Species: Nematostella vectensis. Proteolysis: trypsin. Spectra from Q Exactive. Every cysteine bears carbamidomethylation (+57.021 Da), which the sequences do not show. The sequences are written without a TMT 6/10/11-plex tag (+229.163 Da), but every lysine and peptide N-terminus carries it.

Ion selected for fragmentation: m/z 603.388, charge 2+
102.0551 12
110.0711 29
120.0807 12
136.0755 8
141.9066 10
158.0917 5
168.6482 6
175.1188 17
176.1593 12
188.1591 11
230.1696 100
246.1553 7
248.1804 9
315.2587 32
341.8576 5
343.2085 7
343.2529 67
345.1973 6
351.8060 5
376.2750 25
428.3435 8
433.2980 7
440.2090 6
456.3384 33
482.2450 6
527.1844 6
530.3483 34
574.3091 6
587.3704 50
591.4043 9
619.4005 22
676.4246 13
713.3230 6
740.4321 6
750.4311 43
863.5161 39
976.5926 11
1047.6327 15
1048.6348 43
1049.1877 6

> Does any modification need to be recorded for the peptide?
No modifications to list.

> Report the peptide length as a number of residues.
A total of 7 residues.

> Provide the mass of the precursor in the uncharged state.
1204.761 Da, the result of (m/z minus 1.00728) times 2.

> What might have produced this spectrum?
- ILYGPGK - 0.99

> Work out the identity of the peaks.
imm(Y) 136.0755 | intact tag 230.1696 | a1 315.2587 | b1 343.2529 | y1 376.2750 | a2 428.3435 | y2 433.2980 | b2 456.3384 | y3 530.3483 | y4 587.3704 | a3 591.4043 | b3 619.4005 | b4 676.4246 | y5 750.4311 | y6 863.5161

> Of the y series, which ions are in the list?
y1, y2, y3, y4, y5 and y6.